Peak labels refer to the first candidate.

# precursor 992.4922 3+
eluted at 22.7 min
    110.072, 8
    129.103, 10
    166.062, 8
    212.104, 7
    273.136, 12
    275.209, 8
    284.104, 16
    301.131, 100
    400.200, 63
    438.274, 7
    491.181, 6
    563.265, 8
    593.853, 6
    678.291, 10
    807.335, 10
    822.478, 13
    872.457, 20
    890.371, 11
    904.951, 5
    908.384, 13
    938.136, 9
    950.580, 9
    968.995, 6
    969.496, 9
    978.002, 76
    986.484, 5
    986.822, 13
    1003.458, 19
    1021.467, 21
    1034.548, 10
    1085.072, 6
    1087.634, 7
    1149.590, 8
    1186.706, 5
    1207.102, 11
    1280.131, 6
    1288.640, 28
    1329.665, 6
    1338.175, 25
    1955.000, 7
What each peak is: y2 +KK at 275.209; y3 +Y at 438.274; y7 at 822.478; y8 +K at 950.580; y9 +H at 1087.634; y10 +V at 1186.706; y10^2+ at 593.853; y15^2+ at 872.457; y17 +PN at 1955.000; y17^2+ at 978.002; y18^2+ +I at 1034.548; y19^2+ +T at 1085.072; y20^2+ +E at 1149.590; y21^2+ +D at 1207.102; y22^2+ +Y at 1288.640; y23^2+ +V at 1338.175; y24^3+ +H at 938.136; b2 +YH at 301.131; b3 +V at 400.200; b4 +Y at 563.265; b5 +D at 678.291; b6 +E at 807.335; b7 +T at 908.384; b8 +I at 1021.467; y1-18 at 129.103; y17-18^2+ at 968.995; y17-17^2+ at 969.496; y22-17^2+ at 1280.131; y23-17^2+ at 1329.665; b7-18 at 890.371; b8-18 at 1003.458; a2 at 273.136; parent-18^3+ at 986.484; parent-17^3+ at 986.822; internal PN at 212.104; H immonium at 110.072
Peptide: YHVYDETIPNPTDEN[Deamidated]VHKGVEVYKK [probable, 95%]
PTMs: deamidation on N15 | Chemical formula: C134H199N33O44 | Calculated mass: 2974.4349 Da | Share of listed intensity explained: 94% | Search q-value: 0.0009 | Protein: L-threonine dehydrogenase (C3Y92_00550, A0A4P6HFU0) | Position in protein: 66-90 | Order taken from the database: P9-N10, P11-N15, G19-V22

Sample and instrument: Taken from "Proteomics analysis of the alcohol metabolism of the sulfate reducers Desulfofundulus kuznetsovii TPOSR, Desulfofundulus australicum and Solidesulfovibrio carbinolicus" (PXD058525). Experimental condition: material: cells; genotype: wild type; treatment: electron donor: methanol; dose: 20 mM; medium: sulfate basal medium with cobalt and vitamin B12; time: mid-exponential phase. Cleaved with trypsin. Spectra were acquired by HCD fragmentation; the instrument was Orbitrap Exploris 480.